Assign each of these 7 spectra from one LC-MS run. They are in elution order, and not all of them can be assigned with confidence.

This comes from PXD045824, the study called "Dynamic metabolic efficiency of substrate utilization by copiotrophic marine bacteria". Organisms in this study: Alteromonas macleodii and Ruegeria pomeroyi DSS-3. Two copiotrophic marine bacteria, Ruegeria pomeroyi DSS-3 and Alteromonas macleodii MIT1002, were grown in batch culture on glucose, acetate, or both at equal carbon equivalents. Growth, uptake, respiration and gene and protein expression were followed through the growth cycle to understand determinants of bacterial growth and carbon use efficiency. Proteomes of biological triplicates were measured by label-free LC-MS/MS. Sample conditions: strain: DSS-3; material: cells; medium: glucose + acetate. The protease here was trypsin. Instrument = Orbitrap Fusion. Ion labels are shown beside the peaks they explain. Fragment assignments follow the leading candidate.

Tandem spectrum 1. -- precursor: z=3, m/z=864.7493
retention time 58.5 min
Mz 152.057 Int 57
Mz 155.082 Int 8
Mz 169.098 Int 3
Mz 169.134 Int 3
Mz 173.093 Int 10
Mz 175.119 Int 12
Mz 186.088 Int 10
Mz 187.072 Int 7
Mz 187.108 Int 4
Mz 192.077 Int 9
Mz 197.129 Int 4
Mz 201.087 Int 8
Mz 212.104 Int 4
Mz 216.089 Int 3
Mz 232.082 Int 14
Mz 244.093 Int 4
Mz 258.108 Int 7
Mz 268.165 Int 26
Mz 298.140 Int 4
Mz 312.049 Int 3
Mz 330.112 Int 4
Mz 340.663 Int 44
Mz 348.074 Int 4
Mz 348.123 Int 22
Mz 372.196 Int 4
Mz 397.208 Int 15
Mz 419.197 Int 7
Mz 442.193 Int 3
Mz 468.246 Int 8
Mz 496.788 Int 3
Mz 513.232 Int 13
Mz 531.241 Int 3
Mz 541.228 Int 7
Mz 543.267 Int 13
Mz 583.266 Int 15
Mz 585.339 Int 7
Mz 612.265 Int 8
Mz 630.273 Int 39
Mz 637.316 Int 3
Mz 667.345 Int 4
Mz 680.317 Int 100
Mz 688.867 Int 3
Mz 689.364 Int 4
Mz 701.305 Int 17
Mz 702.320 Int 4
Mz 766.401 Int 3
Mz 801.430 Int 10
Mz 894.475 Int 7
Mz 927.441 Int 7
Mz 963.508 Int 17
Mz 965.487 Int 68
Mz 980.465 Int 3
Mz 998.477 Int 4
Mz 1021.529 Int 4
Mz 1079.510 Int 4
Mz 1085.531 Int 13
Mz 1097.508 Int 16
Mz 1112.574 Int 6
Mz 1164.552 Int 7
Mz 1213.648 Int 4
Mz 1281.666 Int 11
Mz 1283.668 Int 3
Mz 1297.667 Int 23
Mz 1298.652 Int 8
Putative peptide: none found

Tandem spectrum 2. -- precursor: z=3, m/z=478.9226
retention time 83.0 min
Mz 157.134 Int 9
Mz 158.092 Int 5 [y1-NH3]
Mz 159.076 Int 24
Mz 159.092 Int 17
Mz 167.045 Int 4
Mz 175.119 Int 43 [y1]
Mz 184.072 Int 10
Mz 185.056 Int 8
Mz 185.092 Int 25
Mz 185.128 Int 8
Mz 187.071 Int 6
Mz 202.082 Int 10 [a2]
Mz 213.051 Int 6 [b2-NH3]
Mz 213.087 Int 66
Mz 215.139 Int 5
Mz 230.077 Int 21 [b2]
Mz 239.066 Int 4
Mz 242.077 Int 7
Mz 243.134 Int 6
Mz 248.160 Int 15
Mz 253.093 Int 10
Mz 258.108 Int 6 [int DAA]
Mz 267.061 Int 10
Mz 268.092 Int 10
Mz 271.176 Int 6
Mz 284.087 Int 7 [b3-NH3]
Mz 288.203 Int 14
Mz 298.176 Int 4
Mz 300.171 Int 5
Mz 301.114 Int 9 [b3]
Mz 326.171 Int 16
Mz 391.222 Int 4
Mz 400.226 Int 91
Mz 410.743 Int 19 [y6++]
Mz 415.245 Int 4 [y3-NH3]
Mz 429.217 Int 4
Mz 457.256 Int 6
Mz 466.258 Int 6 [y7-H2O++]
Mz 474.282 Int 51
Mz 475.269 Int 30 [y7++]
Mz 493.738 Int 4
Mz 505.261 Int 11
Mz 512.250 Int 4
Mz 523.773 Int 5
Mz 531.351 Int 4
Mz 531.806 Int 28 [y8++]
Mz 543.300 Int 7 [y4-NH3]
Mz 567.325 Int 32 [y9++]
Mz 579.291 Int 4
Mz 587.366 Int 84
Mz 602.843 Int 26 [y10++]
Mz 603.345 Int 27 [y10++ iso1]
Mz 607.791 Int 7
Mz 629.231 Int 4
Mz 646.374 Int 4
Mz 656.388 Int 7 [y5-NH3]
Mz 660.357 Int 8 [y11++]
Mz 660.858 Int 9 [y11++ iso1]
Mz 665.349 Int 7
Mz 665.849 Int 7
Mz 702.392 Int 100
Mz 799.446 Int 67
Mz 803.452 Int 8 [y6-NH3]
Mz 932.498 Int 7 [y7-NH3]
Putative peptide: NDAALEFLQTRR at M+1 (prob. 90%)
Modifications: none

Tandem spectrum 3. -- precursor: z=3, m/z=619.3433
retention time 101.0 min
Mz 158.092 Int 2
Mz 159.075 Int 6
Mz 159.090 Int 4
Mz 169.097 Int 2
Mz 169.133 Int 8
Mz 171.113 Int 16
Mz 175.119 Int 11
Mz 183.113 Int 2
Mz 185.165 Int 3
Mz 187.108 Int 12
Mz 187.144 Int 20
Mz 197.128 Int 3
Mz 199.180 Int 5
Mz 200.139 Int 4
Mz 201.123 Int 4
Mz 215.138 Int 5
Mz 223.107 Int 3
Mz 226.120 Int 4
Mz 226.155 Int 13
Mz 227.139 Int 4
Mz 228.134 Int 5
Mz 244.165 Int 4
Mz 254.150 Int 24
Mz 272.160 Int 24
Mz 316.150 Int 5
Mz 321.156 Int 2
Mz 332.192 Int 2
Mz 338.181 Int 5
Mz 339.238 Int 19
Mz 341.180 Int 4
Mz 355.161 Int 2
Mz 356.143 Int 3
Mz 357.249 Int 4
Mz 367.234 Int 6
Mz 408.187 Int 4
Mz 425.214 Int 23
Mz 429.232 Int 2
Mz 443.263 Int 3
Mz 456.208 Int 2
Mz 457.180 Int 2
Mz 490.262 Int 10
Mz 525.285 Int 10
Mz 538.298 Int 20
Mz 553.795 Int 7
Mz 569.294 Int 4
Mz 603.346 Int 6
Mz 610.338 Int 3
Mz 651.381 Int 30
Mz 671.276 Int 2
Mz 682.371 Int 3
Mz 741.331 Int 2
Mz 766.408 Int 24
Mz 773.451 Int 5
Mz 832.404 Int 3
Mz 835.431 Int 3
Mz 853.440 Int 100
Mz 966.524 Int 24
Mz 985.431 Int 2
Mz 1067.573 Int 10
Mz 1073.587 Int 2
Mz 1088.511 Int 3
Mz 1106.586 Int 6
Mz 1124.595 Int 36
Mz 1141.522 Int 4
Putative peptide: unknown
Part of the spectrum fits: IGTISDLISYR [z=2] - 171.113: b2 | 175.119: y1 | 272.160: b3 | 338.181: y2 | 425.214: y3 | 538.298: y4 | 651.381: y5 | 766.408: y6 | 853.440: y7 | 966.524: y8 | 1067.573: y9 | 1124.595: y10

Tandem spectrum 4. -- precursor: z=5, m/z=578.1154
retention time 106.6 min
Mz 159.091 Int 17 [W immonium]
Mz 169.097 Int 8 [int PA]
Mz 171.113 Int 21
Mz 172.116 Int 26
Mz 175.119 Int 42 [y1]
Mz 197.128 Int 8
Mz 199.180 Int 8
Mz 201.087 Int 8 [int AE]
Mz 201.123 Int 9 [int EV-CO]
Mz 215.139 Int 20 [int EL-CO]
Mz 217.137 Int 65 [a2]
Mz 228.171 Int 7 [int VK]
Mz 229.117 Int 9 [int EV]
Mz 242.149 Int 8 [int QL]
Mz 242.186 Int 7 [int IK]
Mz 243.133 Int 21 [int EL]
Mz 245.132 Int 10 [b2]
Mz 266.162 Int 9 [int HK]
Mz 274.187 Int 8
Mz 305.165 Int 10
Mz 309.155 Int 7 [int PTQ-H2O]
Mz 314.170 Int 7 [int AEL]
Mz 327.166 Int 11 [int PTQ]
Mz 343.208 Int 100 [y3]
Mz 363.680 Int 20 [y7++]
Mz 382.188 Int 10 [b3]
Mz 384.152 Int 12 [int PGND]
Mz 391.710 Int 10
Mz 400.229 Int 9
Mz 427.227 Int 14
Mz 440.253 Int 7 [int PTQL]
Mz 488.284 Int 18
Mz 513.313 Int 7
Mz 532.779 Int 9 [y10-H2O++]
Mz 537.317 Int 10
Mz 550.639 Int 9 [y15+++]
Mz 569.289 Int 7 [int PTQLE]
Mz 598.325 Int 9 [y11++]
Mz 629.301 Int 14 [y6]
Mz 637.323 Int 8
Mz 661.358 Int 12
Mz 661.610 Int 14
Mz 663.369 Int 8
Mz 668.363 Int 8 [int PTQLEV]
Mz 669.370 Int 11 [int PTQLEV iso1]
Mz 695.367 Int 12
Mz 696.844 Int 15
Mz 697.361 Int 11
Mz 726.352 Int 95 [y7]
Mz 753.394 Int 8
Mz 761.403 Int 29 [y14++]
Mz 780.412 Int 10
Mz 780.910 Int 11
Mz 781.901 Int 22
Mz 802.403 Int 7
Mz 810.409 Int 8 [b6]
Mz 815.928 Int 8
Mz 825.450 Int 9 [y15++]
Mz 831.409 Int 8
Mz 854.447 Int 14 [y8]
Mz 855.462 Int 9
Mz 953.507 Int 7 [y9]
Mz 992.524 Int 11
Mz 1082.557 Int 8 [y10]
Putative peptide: MIHKNWAELIKPTQLEVKPGNDPAR at M+1 (prob. 90%)
Modifications: none

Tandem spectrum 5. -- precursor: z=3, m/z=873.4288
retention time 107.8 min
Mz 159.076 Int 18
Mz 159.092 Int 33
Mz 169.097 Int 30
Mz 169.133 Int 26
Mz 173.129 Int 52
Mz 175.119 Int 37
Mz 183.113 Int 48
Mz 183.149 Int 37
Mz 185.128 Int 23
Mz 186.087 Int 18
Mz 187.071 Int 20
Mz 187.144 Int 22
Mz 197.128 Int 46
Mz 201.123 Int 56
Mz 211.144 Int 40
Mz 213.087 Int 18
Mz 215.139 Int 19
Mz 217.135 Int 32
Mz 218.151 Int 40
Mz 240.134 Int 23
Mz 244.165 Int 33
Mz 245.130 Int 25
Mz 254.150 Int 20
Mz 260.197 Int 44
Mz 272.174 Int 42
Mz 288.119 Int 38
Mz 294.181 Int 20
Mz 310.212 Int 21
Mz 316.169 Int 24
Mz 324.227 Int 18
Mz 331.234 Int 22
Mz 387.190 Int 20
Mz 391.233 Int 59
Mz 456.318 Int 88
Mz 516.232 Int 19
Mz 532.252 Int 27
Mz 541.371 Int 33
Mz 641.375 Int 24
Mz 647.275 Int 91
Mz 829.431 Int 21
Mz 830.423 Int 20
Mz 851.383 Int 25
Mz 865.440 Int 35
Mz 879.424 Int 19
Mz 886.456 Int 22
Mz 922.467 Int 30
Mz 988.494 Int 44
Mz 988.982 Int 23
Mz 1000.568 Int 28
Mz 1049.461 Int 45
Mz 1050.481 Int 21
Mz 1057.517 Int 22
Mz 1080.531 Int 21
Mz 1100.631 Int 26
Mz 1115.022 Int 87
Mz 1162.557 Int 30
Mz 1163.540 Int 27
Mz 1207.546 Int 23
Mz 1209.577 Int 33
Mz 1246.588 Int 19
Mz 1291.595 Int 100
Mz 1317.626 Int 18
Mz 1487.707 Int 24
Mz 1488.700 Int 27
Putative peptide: not identified

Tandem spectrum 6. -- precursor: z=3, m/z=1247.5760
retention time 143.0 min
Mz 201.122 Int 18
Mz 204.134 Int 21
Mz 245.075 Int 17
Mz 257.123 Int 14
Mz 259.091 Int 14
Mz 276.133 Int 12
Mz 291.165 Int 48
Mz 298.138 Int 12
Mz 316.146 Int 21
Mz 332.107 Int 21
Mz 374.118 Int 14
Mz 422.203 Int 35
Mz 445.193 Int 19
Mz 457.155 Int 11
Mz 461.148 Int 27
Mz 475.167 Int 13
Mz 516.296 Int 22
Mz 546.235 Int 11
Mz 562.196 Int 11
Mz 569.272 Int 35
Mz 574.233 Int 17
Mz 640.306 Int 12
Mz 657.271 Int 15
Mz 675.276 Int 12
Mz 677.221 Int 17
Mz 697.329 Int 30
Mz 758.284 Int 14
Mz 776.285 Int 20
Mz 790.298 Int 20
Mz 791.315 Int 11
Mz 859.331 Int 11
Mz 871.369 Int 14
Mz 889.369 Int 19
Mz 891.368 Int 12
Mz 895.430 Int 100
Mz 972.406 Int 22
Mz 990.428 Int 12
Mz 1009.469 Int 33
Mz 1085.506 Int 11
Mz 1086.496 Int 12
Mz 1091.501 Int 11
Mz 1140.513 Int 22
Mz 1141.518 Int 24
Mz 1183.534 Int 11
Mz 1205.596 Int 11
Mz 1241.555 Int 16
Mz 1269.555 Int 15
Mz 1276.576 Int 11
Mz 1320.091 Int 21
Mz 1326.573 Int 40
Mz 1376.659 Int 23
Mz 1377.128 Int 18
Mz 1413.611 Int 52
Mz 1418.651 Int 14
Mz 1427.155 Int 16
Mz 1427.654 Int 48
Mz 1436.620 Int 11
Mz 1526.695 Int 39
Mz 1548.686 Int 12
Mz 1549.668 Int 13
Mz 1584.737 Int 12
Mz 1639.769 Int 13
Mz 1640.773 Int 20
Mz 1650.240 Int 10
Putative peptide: not identified

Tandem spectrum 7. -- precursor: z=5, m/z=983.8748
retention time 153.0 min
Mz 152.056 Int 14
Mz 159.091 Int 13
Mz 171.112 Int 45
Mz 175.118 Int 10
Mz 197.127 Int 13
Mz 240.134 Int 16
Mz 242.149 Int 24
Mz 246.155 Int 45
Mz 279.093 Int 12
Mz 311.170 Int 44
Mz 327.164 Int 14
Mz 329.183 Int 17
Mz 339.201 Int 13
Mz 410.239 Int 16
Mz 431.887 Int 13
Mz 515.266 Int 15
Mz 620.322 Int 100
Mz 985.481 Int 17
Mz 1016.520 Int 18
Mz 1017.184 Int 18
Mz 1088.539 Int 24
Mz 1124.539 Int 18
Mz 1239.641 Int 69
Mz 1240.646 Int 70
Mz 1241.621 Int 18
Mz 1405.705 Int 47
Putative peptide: no reliable match